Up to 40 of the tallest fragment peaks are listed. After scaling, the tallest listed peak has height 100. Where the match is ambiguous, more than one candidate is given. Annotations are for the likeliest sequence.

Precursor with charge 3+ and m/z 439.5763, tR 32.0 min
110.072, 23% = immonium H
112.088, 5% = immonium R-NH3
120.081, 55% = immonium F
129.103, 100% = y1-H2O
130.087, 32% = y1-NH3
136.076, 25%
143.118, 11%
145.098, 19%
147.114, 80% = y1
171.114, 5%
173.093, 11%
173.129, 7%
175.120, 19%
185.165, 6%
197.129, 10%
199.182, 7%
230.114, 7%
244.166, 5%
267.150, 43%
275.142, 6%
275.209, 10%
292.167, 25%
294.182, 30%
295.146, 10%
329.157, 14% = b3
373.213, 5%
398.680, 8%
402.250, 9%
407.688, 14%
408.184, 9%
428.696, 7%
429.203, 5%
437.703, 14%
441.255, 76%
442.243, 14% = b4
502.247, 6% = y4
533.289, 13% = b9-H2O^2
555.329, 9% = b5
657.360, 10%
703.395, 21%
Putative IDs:
1. RGDILFLHMSK, probability 0.99
Chemical formula: C59H97N17O15S | Calculated mass: 1315.7071 Da | Mass error: -0.0 ppm | Explained intensity: 45% | Bonds covered: 5 of 10 | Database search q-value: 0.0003 | Order not fixed by the main ion series: R1-D3, F6-L7, H8-S10

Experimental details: Digestion of the proteins employed trypsin. Acquired with HCD fragmentation.